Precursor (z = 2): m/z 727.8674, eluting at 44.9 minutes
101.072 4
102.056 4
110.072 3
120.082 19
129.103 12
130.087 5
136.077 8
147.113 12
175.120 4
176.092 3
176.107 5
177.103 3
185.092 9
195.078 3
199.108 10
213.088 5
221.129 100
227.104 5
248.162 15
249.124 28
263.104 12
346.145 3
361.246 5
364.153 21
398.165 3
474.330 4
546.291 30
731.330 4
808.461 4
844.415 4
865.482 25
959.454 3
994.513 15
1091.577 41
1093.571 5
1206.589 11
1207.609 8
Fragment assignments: 102.056 imm E, 120.082 imm F, 129.103 y1-H2O+, 130.087 y1-NH3+, 136.077 imm Y, 147.113 y1+, 185.092 internal-DP-CO, 199.108 internal-PE-CO, 213.088 internal-DP, 221.129 a2+, 227.104 internal-PE, 248.162 y2+, 249.124 b2+, 263.104 internal-FD, 361.246 y3+, 364.153 b3+, 474.330 y4+, 546.291 y10++, 808.461 y7+, 865.482 y8+, 1091.577 y10+
Likeliest peptide: TFDPEGNGYILTK, secure, 99%
Intensity explained: 82%
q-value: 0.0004
Source protein: Myosin regulatory light chain (mlcR, P13833)
Taxon: Dictyostelium discoideum

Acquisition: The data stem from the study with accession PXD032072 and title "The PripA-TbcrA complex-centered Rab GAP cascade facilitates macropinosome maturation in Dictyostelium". The biological material was derived from Dictyostelium discoideum. Enzyme used for proteolysis: trypsin. Instrument used: Q Exactive. Fragmentation used: HCD.